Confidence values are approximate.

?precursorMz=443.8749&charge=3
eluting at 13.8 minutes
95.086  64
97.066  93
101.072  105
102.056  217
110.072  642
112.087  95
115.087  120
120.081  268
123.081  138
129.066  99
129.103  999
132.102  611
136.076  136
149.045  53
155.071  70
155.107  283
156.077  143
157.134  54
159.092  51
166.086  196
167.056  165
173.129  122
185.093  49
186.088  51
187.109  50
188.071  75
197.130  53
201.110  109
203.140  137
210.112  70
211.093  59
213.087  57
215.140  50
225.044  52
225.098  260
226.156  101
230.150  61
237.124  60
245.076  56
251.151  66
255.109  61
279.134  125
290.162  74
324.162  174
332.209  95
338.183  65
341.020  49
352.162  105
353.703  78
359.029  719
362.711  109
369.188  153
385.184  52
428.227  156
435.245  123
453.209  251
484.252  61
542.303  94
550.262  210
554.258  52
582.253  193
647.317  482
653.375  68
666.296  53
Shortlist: {"HSLDETPDRPY": "very strong"}
Mods: none
Formula: C57H84N16O21
Calculated monoisotopic mass: 1328.5997 Da
Precursor error: +2.4 ppm
From protein: Putative dCTP deaminase (NITMOv2_3786, A0A0K2GHR9)
Protein positions: 140-150
Protein's organism: Nitrospira moscoviensis
Precursor neutral mass: 1328.603 Da
Residues whose order the peaks leave open: H1-S2, D8-R9, P10-Y11
Peak labels:
E immonium: 102.06
H immonium: 110.07
R-NH3 immonium: 112.09
Y immonium: 136.08
b2: 225.10
y2: 279.13
y5^2: 324.16
b3: 338.18
internal PDR: 369.19
b4: 453.21
y4: 550.26
a5: 554.26
b5: 582.25
y5: 647.32

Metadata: Organism: Nitrospira moscoviensis. Recorded for this sample: strain: M-1; genome: NZ_CP011801.1; material: cells; medium: NOB mineral salts medium with nitrite; setting: membrane bioreactor, steady state; extract: membrane protein fraction (DDM solubilised). The peptides result from digestion with chymotrypsin. Recorded on Q Exactive.